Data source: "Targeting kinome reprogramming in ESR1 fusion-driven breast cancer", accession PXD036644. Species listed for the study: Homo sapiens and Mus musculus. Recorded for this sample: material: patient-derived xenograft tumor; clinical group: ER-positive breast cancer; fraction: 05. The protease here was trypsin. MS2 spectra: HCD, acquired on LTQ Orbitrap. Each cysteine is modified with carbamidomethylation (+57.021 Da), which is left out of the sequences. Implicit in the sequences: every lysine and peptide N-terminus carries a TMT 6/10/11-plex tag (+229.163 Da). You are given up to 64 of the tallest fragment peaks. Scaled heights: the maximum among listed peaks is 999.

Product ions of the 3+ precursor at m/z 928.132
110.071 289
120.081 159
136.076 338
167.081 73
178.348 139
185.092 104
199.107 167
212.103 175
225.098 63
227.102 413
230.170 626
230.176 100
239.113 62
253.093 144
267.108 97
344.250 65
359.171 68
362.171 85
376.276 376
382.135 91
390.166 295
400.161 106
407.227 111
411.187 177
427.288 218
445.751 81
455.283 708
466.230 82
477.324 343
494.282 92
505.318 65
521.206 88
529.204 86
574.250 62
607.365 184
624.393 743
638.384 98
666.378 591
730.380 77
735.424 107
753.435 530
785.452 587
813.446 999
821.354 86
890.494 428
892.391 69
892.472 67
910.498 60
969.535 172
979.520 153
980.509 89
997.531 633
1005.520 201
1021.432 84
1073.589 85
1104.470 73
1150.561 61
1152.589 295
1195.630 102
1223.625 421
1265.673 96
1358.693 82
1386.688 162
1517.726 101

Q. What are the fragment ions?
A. 376.28 -> y1; 477.32 -> y2; 624.39 -> y3; 753.44 -> y4; 890.49 -> y5; 445.75 -> y5^2; 1005.52 -> y6; 1152.59 -> y7; 1265.67 -> y8; 455.28 -> b2; 666.38 -> b4; 813.45 -> b5; 910.50 -> b6; 997.53 -> b7; 1223.63 -> b9; 1386.69 -> b10; 1517.73 -> b11; 607.37 -> y3-NH3; 735.42 -> y4-H2O; 979.52 -> b7-H2O; 980.51 -> b7-NH3; 427.29 -> a2; 638.38 -> a4; 785.45 -> a5; 969.54 -> a7; 1195.63 -> a9; 1358.69 -> a10; 167.08 -> internal-PS-H2O; 185.09 -> internal-PS; 199.11 -> internal-PE-CO; 212.10 -> internal-PN; 225.10 -> internal-DH-CO; 227.10 -> internal-PE; 239.11 -> internal-HE-CO; 253.09 -> internal-DH; 267.11 -> internal-HE; 359.17 -> internal-PNF; 382.14 -> internal-DHE; 390.17 -> internal-PEY; 400.16 -> internal-FDH; 411.19 -> internal-PSPE; 521.21 -> internal-PEYM; 529.20 -> internal-FDHE; 574.25 -> internal-PSPEY; 110.07 -> immonium H; 120.08 -> immonium F; 136.08 -> immonium Y; 230.17 -> intact tag

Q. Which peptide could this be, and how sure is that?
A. PQPNFPSPEYMIFDHEFTK, 0.99

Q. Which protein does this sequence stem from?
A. General vesicular transport factor p115 (USO1, O60763, Homo sapiens), residues 597 to 615; the same sequence is also encoded elsewhere (other genes: 1).

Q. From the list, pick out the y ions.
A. y1, y2, y3, y4, y5, y6, y7 and y8.

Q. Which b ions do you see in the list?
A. b2, b4, b5, b6, b7, b9, b10 and b11.

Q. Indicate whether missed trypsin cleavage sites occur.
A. Zero missed sites.